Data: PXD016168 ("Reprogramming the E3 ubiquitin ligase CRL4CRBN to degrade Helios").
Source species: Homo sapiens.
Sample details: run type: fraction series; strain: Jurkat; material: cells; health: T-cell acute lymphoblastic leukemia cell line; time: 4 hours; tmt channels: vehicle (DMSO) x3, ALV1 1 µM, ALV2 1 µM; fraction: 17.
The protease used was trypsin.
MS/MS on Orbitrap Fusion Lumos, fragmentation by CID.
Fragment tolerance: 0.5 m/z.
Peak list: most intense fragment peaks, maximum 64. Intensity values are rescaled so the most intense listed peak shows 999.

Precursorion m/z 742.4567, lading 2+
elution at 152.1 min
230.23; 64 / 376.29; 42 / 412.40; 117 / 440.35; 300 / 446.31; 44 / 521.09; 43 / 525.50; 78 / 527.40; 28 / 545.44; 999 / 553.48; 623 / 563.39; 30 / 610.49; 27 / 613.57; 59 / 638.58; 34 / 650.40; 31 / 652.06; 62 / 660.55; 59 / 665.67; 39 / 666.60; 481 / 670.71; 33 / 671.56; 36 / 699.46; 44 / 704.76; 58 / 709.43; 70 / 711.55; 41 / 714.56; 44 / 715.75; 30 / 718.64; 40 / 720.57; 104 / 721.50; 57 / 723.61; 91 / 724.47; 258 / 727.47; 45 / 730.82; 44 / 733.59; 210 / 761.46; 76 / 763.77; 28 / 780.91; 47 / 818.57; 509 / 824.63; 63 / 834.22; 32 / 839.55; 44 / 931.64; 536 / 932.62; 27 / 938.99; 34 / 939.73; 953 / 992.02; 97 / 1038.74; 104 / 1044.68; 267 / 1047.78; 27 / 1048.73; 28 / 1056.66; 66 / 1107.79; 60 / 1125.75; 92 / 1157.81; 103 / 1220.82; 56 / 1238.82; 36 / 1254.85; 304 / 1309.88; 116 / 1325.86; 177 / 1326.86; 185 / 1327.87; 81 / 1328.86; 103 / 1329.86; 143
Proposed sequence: [+229.1629]-PLLIGTDVSLAR (prob. 99%)
Mods: a TMT 6/10/11-plex tag on the N-terminus
Elemental formula: C64[13C]4H119N16[15N]O19
Precursor mass error: +1.1 ppm
From protein: DDB1- and CUL4-associated factor 1 (DCAF1, Q9Y4B6)
Protein positions: 820-831
Taxon: Homo sapiens
Measured neutral mass: 1482.899 Da
Residues whose order the peaks leave open: none
Peak identities: 446.31 y4; 545.44 y5; 660.55 y6; 761.46 y7; 818.57 y8; 931.64 y9; 1044.68 y10; 1157.81 y11; 440.35 b2; 553.48 b3; 666.60 b4; 723.61 b5; 824.63 b6; 939.73 b7; 1038.74 b8; 1125.75 b9; 1238.82 b10; 1309.88 b11; 527.40 y5-H2O; 1107.79 b9-H2O; 1220.82 b10-H2O; 412.40 a2; 525.50 a3; 638.58 a4; 733.59 prec-H2O 2+; 932.62 y9 isotope